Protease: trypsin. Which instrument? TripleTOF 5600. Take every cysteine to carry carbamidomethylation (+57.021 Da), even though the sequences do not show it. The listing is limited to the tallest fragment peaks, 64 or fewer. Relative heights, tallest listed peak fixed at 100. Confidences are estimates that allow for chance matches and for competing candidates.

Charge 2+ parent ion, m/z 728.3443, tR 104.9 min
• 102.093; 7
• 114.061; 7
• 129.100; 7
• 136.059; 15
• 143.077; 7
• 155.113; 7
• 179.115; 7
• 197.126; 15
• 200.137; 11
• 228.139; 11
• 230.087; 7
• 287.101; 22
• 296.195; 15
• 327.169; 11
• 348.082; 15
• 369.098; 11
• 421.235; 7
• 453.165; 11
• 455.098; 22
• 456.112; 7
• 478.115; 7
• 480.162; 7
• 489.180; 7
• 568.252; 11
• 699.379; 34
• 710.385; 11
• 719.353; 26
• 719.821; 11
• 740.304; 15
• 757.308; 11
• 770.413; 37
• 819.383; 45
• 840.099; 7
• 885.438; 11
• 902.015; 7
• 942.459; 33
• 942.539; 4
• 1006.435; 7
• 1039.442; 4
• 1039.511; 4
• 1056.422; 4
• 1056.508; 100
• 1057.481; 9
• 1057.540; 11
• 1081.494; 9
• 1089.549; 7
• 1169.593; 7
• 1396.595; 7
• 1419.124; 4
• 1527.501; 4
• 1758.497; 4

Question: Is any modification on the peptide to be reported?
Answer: No reportable modification.

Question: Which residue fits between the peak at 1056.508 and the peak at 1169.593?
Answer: With a residue mass of 113.084, leucine or isoleucine (L/I) matches the gap of 113.085.

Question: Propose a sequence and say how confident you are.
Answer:
1. GDNINGDAPNLEAR (0.99)

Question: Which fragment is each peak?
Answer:
287.101 → b3
699.379 → y6
719.353 → precursor-H2O^2+
719.821 → precursor-NH3^2+
757.308 → b8
770.413 → y7
885.438 → y8
942.459 → y9
1056.508 → y10
1081.494 → b11
1169.593 → y11

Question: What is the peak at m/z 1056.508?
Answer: At m/z 1056.508: y10, corresponding to the last 10 residues (NGDAPNLEAR), charge 1+.

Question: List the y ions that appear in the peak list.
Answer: y6, y7, y8, y9, y10 and y11.